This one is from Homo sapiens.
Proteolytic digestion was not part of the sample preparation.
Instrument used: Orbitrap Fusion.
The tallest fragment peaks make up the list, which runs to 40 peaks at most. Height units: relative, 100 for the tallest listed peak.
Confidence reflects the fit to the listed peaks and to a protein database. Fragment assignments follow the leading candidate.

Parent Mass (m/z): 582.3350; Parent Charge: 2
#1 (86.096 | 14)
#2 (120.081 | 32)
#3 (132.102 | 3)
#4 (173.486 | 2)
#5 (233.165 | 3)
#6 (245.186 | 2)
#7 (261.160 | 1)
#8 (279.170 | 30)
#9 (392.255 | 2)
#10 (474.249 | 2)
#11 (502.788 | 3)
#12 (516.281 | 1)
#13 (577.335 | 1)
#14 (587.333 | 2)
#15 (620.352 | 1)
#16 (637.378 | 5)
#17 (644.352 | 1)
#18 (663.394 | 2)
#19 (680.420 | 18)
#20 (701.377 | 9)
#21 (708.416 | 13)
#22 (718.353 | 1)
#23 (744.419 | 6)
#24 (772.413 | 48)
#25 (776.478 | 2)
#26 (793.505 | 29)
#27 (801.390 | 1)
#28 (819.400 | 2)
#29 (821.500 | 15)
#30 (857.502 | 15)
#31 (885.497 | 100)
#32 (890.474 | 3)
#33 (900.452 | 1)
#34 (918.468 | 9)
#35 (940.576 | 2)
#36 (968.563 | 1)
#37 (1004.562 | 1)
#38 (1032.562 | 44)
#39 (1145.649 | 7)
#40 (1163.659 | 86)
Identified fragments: 86.096: imm(L/I), 120.081: imm(F), 132.102: y1, 261.160: y2-H2O, 279.170: y2, 392.255: y3, 474.249: b4, 577.335: y6, 587.333: b5, 637.378: b7-CH4SO, 644.352: b6, 701.377: b7, 708.416: b8-CH4SO, 744.419: a8, 772.413: b8, 821.500: b9-CH4SO, 857.502: a9, 885.497: b9, 968.563: b10-CH4SO, 1032.562: b10, 1163.659: parent
First choice: RM[Oxidation]AVIGGAIFL - secure, 99%
Modifications: oxidation on M2
Molecular formula: C53H90N14O13S
Precursor error: +1.9 ppm
Cleavages seen: 7 of 10
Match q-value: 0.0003
Order not fixed by the main ion series: R1-V4